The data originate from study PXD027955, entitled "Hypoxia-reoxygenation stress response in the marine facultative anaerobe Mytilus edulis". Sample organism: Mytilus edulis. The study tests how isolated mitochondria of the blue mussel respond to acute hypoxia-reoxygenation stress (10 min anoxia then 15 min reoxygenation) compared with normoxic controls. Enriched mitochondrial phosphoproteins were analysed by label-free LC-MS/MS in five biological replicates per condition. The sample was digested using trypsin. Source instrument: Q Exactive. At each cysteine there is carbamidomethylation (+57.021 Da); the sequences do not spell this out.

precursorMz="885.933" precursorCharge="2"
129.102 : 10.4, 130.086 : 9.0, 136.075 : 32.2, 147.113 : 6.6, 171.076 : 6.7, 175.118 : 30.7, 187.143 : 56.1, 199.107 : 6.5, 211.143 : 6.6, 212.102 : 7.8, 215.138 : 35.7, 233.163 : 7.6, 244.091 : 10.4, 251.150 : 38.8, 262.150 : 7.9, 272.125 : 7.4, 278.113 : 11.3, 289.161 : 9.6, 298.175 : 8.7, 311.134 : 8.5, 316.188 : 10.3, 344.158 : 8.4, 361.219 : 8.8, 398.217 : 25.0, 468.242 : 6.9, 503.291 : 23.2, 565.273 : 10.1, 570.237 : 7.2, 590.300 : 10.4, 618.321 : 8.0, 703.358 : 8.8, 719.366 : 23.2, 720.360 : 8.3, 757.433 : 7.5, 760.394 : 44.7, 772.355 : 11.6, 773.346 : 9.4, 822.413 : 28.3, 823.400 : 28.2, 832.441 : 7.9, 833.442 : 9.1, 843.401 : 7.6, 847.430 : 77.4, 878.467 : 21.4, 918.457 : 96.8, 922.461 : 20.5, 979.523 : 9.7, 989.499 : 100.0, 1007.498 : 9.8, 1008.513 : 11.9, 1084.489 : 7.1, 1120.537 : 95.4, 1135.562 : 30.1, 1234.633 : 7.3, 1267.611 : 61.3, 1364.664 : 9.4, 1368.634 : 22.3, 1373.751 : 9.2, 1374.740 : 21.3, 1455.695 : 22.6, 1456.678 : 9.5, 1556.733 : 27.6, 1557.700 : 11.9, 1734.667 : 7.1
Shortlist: {"TITSTFMAASGLNDVSR": "secure"}
Modifications: none
Monoisotopic mass: 1769.8618 Da
Intensity explained: 54%
Bond coverage: 13 of 16
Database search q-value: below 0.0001
Taxon: Mytilus edulis
Precursor neutral mass: 1769.851 Da
Residues whose order the peaks leave open: T1-I2, G11-L12, N13-D14
Peak assignments: 175.118 [y1 +R], 262.150 [y2 +S], 361.219 [y3 +V], 590.300 [y5 +ND], 760.394 [y7 +GL], 847.430 [y8 +S], 918.457 [y9 +A], 989.499 [y10 +A], 1120.537 [y11 +M], 1267.611 [y12 +F], 1368.634 [y13 +T], 1455.695 [y14 +S], 1556.733 [y15 +T], 215.138 [b2 +TI], 316.188 [b3 +T], 298.175 [b3-H2O], 187.143 [a2]